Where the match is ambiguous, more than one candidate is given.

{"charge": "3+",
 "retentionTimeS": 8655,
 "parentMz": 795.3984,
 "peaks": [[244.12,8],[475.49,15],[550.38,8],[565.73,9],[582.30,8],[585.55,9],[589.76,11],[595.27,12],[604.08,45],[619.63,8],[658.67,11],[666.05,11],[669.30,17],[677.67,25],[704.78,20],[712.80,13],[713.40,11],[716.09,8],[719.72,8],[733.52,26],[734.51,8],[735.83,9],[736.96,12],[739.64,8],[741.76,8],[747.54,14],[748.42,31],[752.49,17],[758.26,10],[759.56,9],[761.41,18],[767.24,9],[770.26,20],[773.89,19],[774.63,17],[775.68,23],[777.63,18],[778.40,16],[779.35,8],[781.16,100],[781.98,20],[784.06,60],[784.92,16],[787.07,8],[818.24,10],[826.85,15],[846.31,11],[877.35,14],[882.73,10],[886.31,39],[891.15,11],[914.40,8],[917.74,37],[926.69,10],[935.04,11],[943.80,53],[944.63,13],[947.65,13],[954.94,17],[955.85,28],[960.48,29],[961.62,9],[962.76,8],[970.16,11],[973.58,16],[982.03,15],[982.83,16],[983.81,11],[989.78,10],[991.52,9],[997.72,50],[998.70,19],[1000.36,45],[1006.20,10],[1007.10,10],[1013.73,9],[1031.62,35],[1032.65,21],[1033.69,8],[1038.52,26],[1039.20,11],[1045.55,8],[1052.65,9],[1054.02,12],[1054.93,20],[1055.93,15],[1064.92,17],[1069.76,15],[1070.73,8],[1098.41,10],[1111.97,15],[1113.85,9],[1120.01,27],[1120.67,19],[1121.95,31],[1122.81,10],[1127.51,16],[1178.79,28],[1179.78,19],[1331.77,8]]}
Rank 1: [Carbamyl]-VNELDERIGHFANIEETLNK
Confidence in the match: 75%
Precursor neutral mass: 2383.173 Da
Peak labels: y4+ 475.49; b10++ 604.08; y11++ 658.67; b11++ 677.67; y6+ 733.52; y6+ 13C 734.51; y19+++ 748.42; b13++ 770.26; y15++ 886.31; b15++ 891.15; y16++ 943.80; b16++ 955.85; y8+ 960.48; y8+ 13C 961.62; y17++ 1000.36; b17++ 1006.20; y9+ 1031.62; y9+ 13C 1032.65; y18++ 1064.92; y19++ 1121.95; y10+ 1178.79; y10+ 13C 1179.78

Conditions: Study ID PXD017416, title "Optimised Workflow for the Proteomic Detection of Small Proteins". Sample organism: Bacillus subtilis subsp. subtilis str. 168. The peptides come from proteins digested with trypsin. The technique used to fragment the peptides was CID. Fragments were measured at unit resolution, so match them within 0.5 m/z.